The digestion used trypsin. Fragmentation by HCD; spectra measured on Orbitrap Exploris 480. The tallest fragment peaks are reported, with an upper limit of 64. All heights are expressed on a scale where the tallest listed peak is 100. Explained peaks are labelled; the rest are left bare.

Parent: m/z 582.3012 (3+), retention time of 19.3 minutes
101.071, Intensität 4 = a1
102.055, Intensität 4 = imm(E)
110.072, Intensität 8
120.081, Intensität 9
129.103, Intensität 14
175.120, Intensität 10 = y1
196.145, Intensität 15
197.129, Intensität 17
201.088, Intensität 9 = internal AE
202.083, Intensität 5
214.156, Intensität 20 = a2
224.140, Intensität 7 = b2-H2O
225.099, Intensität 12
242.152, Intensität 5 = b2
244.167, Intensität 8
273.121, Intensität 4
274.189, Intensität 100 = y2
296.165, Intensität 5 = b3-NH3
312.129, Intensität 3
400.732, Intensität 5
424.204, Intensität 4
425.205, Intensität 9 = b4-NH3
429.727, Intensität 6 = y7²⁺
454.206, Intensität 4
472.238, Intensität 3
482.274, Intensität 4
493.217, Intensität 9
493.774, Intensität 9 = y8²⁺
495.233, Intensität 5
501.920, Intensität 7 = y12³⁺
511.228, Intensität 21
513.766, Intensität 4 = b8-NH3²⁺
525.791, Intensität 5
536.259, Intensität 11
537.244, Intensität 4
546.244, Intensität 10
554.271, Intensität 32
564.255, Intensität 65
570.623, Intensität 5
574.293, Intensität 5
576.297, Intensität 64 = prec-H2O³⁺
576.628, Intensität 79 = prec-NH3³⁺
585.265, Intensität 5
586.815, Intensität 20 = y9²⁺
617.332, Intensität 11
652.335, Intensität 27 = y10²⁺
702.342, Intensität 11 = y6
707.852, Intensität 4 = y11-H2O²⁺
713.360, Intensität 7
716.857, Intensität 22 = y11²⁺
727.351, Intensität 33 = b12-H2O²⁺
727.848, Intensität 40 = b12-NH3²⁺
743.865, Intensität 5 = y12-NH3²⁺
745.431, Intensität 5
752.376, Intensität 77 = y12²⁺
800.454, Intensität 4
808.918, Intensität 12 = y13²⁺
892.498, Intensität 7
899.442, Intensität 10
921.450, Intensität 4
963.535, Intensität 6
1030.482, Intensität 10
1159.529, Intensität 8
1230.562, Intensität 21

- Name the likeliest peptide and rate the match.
  QLAEMWKRPESDVR
Reliability: very high
Likely interfering peptide: NSAFKPEFPK (2+), giving 202.083 is b2; 244.167 is y2; 273.121 is b3; 617.332 is y5; 745.431 is y6; 892.498 is y7; 921.450 is b8; 963.535 is y8